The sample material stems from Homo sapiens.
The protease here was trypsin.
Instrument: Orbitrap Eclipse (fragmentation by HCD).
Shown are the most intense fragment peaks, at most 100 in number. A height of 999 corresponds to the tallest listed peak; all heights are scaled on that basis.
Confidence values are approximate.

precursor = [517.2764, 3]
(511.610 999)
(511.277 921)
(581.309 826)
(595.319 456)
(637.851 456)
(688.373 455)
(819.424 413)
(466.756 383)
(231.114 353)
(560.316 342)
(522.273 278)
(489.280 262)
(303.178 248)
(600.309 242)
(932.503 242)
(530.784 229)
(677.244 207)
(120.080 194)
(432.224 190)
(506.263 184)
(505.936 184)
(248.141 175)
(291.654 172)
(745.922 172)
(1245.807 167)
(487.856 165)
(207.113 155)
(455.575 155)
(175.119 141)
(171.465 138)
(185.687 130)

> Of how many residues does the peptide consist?
A total of 12 residues.

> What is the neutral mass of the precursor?
1548.807 Da; that is (m/z − 1.00728) times 3.

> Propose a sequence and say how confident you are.
QFLTQLMQKEQR
Estimated probability: 0.99

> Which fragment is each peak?
y1 175.119
y2 303.178
y3 432.224
y4 560.316
y5 688.373
y6 819.424
y7 932.503
y7(2+) 466.756
y8(2+) 530.784
y9(2+) 581.309
y10(2+) 637.851
y8-17(2+) 522.273
b5-18 600.309
a2 248.141
precursor-18(3+) 511.277
precursor-17(3+) 511.610
immonium F 120.080

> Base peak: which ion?
You are looking at precursor-17(3+) at m/z 511.610, which corresponds to the whole peptide after loss of ammonia.

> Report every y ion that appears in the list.
y1, y2, y3, y4, y5, y6, y7, y8, y9 and y10.